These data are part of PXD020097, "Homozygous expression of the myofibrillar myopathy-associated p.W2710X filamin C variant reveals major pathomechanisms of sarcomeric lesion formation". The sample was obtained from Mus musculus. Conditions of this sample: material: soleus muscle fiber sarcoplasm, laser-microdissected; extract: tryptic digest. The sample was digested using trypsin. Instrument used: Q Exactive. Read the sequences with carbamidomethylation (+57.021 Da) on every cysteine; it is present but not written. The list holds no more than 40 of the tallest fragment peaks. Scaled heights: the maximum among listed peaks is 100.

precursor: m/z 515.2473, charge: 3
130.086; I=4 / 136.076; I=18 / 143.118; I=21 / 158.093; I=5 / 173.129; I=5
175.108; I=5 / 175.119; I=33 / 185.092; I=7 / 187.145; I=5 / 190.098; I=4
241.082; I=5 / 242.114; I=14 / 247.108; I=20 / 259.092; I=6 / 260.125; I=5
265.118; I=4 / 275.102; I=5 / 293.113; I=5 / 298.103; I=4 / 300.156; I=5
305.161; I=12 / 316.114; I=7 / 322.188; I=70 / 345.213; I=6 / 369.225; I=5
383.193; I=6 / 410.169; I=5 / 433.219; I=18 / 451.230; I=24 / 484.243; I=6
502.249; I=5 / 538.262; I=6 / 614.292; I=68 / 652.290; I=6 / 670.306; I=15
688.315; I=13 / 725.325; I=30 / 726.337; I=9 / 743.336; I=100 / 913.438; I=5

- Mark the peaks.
  175.119 y1, 322.188 y2, 451.230 y3, 614.292 y4, 743.336 y5, 913.438 y7, 260.125 b3, 502.249 b5, 688.315 b7, 158.093 y1-NH3, 305.161 y2-NH3, 433.219 y3-H2O, 725.325 y5-H2O, 185.092 b2-H2O, 242.114 b3-H2O, 484.243 b5-H2O, 670.306 b7-H2O, 175.108 a2, 241.082 int. EE-H2O, 259.092 int. EE, 265.118 int. EY-CO, 275.102 int. EY-H2O, 293.113 int. EY, 298.103 int. EEG-H2O, 300.156 int. GLE, 316.114 int. EEG, 136.076 immonium Y

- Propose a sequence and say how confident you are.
  TTGLEEGIEYEFR [firm, 99%]